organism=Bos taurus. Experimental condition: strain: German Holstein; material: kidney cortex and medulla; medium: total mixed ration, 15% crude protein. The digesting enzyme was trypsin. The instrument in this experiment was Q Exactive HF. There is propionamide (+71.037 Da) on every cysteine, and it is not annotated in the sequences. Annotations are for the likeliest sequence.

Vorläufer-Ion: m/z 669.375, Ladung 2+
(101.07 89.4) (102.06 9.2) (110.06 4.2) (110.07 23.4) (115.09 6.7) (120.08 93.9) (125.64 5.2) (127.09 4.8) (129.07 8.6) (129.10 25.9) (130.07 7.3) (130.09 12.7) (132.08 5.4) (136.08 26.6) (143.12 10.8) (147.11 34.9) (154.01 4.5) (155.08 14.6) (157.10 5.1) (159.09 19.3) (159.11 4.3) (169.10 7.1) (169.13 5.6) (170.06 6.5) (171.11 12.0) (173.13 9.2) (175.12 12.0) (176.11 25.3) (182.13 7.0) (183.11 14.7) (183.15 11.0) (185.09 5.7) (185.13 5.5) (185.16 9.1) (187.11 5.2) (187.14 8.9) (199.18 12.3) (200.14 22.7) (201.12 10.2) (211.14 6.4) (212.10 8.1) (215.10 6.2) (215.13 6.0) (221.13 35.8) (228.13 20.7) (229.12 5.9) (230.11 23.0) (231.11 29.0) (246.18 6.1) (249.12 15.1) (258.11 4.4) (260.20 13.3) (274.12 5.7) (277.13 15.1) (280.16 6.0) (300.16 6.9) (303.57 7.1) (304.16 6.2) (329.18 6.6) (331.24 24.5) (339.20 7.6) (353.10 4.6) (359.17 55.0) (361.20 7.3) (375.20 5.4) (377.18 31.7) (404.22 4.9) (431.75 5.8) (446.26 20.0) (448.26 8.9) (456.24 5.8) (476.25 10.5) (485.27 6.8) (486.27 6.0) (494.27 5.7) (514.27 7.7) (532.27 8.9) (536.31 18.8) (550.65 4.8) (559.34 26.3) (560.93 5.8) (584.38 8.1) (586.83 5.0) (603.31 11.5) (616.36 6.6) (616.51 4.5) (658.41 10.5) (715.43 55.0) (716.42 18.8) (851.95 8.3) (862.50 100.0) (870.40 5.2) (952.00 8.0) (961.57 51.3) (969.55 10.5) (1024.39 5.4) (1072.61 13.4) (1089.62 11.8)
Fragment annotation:
y1+: 147.11
y2+: 260.20
y3+: 331.24
y4+: 446.26
y5+: 559.34
y6+: 658.41
y7+: 715.43
y8+: 862.50
y8++: 431.75
y9+: 961.57
y10+: 1089.62
b2+: 249.12
b3+: 377.18
b4+: 476.25
y1-H2O+: 129.10
y1-NH3+: 130.09
y10-NH3+: 1072.61
y10-H2O++: 536.31
y11-H2O++: 586.83
b2-H2O+: 231.11
b3-H2O+: 359.17
a2+: 221.13
a4+: 448.26
internal GV: 157.10
internal AL: 185.13
internal QV-CO: 200.14
internal LD-CO: 201.12
internal TQ-H2O: 212.10
internal QV: 228.13
internal LD: 229.12
internal TQ: 230.11
internal LDA: 300.16
internal VFG: 304.16
internal TQV: 329.18
internal QVF: 375.20
Imm-Q: 101.07
Imm-F: 120.08
Candidates:
* FTQVFGVLDALK, probability 0.99
Modified residues: none
Theoretical neutral mass: 1336.7391 Da
Share of listed intensity explained: 63%
Protein match: Transmembrane protein 186 (TMEM186, Q5EA03)
Location: 201-212
Measured neutral mass: 1336.735 Da